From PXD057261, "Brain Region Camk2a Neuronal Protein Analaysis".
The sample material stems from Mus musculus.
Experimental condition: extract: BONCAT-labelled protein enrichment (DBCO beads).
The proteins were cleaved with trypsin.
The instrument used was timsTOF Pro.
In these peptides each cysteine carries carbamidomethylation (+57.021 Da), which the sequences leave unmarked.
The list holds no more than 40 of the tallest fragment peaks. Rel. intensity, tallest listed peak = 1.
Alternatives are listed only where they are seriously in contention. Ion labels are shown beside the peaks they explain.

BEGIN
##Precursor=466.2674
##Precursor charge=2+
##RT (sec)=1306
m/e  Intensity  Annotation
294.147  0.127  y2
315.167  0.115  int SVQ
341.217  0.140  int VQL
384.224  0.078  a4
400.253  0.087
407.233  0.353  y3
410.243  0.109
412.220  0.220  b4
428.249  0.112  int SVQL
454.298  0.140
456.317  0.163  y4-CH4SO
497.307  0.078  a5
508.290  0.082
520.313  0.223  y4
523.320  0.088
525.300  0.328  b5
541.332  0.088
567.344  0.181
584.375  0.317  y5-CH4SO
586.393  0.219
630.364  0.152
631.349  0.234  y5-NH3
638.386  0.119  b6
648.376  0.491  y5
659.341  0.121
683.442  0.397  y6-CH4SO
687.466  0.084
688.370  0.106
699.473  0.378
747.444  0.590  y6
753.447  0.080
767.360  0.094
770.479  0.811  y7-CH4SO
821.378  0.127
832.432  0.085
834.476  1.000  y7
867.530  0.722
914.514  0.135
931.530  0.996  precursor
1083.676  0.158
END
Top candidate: PSVQLLM[Oxidation]K
ID confidence: very high
Mods: oxidation on M7
Molecular formula: C41H74N10O12S
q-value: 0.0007